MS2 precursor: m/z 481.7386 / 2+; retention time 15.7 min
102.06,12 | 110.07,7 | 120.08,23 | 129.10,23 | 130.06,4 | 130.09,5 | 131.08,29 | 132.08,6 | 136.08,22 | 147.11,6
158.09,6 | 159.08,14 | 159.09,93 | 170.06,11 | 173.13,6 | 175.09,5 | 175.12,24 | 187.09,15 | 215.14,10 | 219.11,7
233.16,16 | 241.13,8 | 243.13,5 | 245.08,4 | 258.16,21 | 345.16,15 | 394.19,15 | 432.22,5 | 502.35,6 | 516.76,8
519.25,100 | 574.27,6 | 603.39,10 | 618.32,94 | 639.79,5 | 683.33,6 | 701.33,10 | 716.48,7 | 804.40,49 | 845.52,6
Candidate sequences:
- SAWVSQER (confidence 0.99)
PTMs: none
Monoisotopic mass: 961.4617 Da
Explained intensity: 63%
Cleavages seen: 5 of 7
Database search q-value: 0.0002
Source protein: Junction-mediating and -regulatory protein (JMY, Q8N9B5)
Position in protein: 669-676
Taxon: Homo sapiens
Residues the ladder does not order: S1-A2, Q6-E7
Marked peaks: 519.25 = y4+ | 618.32 = y5+ | 159.09 = imm(W) | 804.40 = y6+ | 131.08 = a2+ | 175.12 = y1+ | 394.19 = y6-NH3++ | 345.16 = b3+ | 159.08 = b2+ | 102.06 = imm(E) | 158.09 = y1-NH3+ | 432.22 = y3+

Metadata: Organism of origin: Homo sapiens. Recorded for this sample: material: right atrium biopsy; clinical group: mitral valve regurgitation; fraction: 6. The protease used was trypsin. Instrument and fragmentation method: Q Exactive, HCD.